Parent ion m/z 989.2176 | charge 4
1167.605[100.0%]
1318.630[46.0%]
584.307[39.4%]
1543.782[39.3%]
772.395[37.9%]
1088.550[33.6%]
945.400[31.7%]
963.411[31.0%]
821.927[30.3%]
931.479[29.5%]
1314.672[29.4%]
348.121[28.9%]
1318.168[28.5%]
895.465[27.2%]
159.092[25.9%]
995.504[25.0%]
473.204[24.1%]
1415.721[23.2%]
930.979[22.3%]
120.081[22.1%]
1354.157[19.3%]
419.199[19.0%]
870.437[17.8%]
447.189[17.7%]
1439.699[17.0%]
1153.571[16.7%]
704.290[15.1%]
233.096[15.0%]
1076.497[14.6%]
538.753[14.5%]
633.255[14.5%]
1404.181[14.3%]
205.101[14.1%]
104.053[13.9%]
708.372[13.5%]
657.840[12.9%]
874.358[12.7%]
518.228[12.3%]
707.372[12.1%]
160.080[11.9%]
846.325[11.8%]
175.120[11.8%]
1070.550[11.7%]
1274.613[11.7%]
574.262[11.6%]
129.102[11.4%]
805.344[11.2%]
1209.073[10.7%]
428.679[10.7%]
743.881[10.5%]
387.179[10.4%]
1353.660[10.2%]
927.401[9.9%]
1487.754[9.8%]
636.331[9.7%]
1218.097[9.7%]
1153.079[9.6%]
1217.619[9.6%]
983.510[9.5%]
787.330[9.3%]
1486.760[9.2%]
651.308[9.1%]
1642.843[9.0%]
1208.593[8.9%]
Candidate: MTDVADATSAIATASDQEWEAFVGATFPSLYAMMAKR
Probability: 99%
Close rivals: -
Chemical formula: C173H265N43O57S3
Monoisotopic mass: 3952.8322 Da
Precursor error: +2.3 ppm
Explained intensity: 85%
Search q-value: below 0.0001
Residues whose order the peaks leave open: M1-T2, S9-A10, A14-S15, D16-Q17, M33-K36
Peak annotations:
  175.12 y1 +R
  636.33 y5
  707.37 y6 +A
  870.44 y7 +Y
  983.51 y8 +L
  1070.55 y9 +S
  1167.61 y10 +P
  584.31 y10 2+
  1314.67 y11 +F
  657.84 y11 2+
  1415.72 y12 +T
  708.37 y12 2+
  1486.76 y13 +A
  743.88 y13 2+
  1543.78 y14 +G
  772.40 y14 2+
  1642.84 y15 +V
  821.93 y15 2+
  895.47 y16 2+ +F
  930.98 y17 2+ +A
  995.50 y18 2+ +E
  1088.55 y19 2+ +W
  1153.08 y20 2+ +E
  1274.61 y22 2+ +DQ
  1353.66 y24 2+ +AS
  1404.18 y25 2+ +T
  1439.70 y26 2+ +A
  233.10 b2 +MT
  348.12 b3 +D
  447.19 b4 +V
  518.23 b5 +A
  633.26 b6 +D
  704.29 b7 +A
  805.34 b8 +T
  963.41 b10 +SA
  1076.50 b11 +I
  1208.59 y21-NH3 2+
  787.33 b8-H2O
  874.36 b9-H2O
  945.40 b10-H2O
  205.10 a2
  419.20 a4
  1318.63 parent 3+
  104.05 M immonium
  120.08 F immonium
  159.09 W immonium
  931.48 y17 2+ M+1
  1153.57 y20 2+ M+1
  1354.16 y24 2+ M+1
  1487.75 y13 M+1

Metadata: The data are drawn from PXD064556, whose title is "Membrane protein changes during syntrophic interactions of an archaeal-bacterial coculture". The study's record names Nitratidesulfovibrio vulgaris str. Hildenborough and Methanococcus maripaludis S2. Recorded for this sample: treatment: monoculture; material: whole cells; medium: CCMA medium, anaerobic, 37 °C; time: stationary phase. The digestion used trypsin. MS instrument: Orbitrap Exploris 480 | fragmentation: HCD.